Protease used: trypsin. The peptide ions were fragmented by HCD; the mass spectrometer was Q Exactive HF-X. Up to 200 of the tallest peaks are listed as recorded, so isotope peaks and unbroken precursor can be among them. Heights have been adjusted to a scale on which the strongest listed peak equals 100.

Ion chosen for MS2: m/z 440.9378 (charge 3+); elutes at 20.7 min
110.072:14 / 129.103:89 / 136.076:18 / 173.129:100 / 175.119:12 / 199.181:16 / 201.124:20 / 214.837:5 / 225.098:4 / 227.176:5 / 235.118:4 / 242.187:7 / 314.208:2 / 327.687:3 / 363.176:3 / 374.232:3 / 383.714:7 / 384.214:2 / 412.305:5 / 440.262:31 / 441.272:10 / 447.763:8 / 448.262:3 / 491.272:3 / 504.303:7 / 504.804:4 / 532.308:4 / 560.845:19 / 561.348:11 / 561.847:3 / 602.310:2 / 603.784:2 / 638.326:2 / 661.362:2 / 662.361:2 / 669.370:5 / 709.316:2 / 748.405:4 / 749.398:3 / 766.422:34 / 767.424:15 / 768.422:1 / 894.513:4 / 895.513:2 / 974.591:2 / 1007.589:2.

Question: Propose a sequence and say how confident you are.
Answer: SLLLKPHQKEK
Posterior probability: 99%

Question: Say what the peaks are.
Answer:
m/z 173.129: a2+
m/z 129.103: y1-H2O+
m/z 766.422: y6+
m/z 201.124: b2+
m/z 560.845: y9++
m/z 199.181: LL-CO internal
m/z 767.424: y6+ M+1
m/z 110.072: imm. H
m/z 561.348: y9++ M+1
m/z 447.763: y7++
m/z 242.187: LK internal
m/z 504.303: y8++
m/z 383.714: y6++
m/z 227.176: LL internal
m/z 669.370: y5+
m/z 532.308: y4+
m/z 748.405: y6-H2O+
m/z 894.513: y7+
m/z 235.118: PH internal
m/z 504.804: y8++ M+1
m/z 491.272: KPHQ internal
m/z 749.398: y6-NH3+
m/z 561.847: y9++ M+2
m/z 448.262: y7++ M+1
m/z 374.232: y9+++
m/z 363.176: PHQ internal
m/z 314.208: b3+
m/z 895.513: y7+ M+1
m/z 1007.589: y8+
m/z 384.214: y6++ M+1
m/z 768.422: y6+ M+2